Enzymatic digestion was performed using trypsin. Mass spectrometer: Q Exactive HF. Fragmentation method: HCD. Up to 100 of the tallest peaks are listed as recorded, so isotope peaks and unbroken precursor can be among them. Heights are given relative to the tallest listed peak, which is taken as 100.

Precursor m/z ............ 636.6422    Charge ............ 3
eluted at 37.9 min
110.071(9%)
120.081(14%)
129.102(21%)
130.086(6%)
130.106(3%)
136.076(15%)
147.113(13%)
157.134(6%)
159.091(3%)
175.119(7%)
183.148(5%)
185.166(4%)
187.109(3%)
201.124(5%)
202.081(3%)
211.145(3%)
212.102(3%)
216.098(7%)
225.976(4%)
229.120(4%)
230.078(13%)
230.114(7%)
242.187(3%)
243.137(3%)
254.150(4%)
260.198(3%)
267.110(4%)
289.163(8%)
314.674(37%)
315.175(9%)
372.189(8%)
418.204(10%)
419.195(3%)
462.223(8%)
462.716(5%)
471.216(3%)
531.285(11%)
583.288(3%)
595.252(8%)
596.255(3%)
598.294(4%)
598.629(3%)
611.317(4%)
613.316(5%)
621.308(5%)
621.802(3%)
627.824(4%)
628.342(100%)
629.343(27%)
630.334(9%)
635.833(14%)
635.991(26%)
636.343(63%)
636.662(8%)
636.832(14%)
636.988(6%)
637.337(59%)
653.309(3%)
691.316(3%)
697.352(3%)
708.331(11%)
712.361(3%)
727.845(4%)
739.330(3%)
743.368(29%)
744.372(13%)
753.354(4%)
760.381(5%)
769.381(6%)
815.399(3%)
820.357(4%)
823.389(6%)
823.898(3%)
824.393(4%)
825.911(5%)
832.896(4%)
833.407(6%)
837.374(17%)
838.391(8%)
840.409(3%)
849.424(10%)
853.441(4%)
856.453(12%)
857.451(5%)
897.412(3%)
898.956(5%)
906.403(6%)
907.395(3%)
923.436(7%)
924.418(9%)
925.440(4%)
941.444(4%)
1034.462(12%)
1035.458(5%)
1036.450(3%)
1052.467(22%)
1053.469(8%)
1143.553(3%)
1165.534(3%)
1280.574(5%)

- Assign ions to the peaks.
  - 110.071: Imm-H
- 175.119: y1
- 183.148: internal PL-CO
- 201.124: internal VE-CO
- 202.081: a2
- 211.145: internal PL
- 216.098: internal SQ
- 229.120: internal VE
- 230.078: b2
- 243.137: internal IE
- 267.110: internal EH
- 289.163: y2
- 314.674: y5²⁺
- 315.175: y5²⁺ 13C
- 372.189: y6²⁺
- 418.204: y3
- 419.195: b7²⁺
- 531.285: y4
- 595.252: b5
- 596.255: b5 13C
- 611.317: y5-NH3
- 628.342: y5
- 629.343: y5 13C
- 708.331: b6
- 743.368: y6
- 744.372: y6 13C
- 820.357: b7-NH3
- 837.374: b7
- 856.453: y7
- 857.451: y7 13C
- 906.403: b8-H2O
- 924.418: b8
- 1034.462: b9-H2O
- 1035.458: b9-H2O 13C
- 1052.467: b9
- 1053.469: b9 13C
- 1280.574: b11

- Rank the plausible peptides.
  DNVEHIESQIDPLENR
Confidence: 0.99

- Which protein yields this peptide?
  RAD50 homolog, double strand break repair protein (rad50, A0A8D2ZSF7), residues 239 to 254; the same sequence is also encoded elsewhere (other genes: 2).

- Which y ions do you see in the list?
  y1, y2, y3, y4, y5, y6 and y7.